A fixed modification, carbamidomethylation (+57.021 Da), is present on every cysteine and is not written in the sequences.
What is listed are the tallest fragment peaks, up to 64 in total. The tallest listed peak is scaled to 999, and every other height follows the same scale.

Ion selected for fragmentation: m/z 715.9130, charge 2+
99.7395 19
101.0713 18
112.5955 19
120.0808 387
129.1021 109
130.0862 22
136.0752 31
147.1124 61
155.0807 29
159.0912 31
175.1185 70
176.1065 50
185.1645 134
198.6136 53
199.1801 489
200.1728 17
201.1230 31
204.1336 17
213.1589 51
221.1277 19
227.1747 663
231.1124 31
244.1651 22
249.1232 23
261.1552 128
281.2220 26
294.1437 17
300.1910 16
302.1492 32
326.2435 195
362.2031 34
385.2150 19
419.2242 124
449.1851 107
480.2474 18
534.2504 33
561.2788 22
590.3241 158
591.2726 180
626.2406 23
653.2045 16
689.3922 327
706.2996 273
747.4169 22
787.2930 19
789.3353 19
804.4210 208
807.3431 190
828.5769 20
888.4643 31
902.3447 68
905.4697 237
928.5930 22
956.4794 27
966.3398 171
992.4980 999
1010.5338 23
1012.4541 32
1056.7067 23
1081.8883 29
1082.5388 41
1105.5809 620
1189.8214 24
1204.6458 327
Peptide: LLVISTDVSTINR
How sure: confident, 99%
Alternatives: n/a
Modified residues: none
Elemental formula: C62H111N17O21
Mass error: -1.8 ppm
Cleavages seen: 8 of 12
Protein: Fragile X related 1, frx1 (G4VBN1)
Location: 237-249
Organism: Schistosoma mansoni
Observed mass: 1429.811 Da
Stretches of unproven order: S9-N12
Peak labels:
99.7395 19 none
101.0713 18 none
112.5955 19 none
120.0808 387 none
129.1021 109 none
130.0862 22 none
136.0752 31 none
147.1124 61 none
155.0807 29 none
159.0912 31 none
175.1185 70 y1
176.1065 50 none
185.1645 134 LV-CO internal
198.6136 53 none
199.1801 489 a2
200.1728 17 none
201.1230 31 IS internal
204.1336 17 none
213.1589 51 LV internal
221.1277 19 none
227.1747 663 b2
231.1124 31 none
244.1651 22 none
249.1232 23 none
261.1552 128 none
281.2220 26 none
294.1437 17 none
300.1910 16 VIS internal
302.1492 32 none
326.2435 195 b3
362.2031 34 none
385.2150 19 y3-NH3
419.2242 124 none
449.1851 107 none
480.2474 18 none
534.2504 33 none
561.2788 22 none
590.3241 158 y5
591.2726 180 none
626.2406 23 none
653.2045 16 none
689.3922 327 y6
706.2996 273 none
747.4169 22 none
787.2930 19 none
789.3353 19 none
804.4210 208 y7
807.3431 190 none
828.5769 20 none
888.4643 31 none
902.3447 68 none
905.4697 237 y8
928.5930 22 none
956.4794 27 none
966.3398 171 none
992.4980 999 y9
1010.5338 23 none
1012.4541 32 none
1056.7067 23 none
1081.8883 29 none
1082.5388 41 none
1105.5809 620 y10
1189.8214 24 none
1204.6458 327 y11

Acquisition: The sample is from Schistosoma mansoni. The sample: material: esophageal fragment of adult worm; time: adult, 45 days after mouse infection. The proteins were cleaved with trypsin. Which instrument? Q Exactive HF.